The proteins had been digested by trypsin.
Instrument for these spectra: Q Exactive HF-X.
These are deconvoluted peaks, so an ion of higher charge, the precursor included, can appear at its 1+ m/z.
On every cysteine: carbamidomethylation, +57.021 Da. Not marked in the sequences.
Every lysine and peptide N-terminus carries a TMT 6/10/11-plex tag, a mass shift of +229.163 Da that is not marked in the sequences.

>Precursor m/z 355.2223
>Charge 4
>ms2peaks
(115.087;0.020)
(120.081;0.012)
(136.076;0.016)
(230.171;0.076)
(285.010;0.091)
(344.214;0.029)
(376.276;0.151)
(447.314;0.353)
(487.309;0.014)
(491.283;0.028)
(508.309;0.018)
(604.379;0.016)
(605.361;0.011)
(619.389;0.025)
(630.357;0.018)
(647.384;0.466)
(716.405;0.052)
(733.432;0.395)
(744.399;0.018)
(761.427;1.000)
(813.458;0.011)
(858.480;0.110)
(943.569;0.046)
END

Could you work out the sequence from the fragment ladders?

Precursor at m/z 355.2223 and 4+, hence neutral mass 1416.860 Da.

b ladder, starting at 1.007 for a proton, read from the N-terminus:
b1 344.214: +343.207 = N with the terminal +229.16
b2 491.283: +147.069 = F
b3 647.384: +156.101 = R
b4 761.427: +114.043 = N
b5 858.480: +97.053 = P
What is left from the last b ion to MH+ less water: 541.38 = a gap that this step does not resolve

These singly charged ions give only part of the sequence: NFRNP(541.38 Da).

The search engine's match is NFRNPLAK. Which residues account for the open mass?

LAK(tmt) weighs 541.379, for the gap of 541.38.
Whole peptide: calculated 1416.861 Da, measured 1416.860.

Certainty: very strong, 99%
Assignments: 376.276 = y1, 447.314 = y2, 344.214 = b1, 491.283 = b2, 647.384 = b3, 761.427 = b4, 858.480 = b5, 630.357 = b3-NH3, 744.399 = b4-NH3, 619.389 = a3, 733.432 = a4, 120.081 = Imm-F, 230.171 = cleaved tag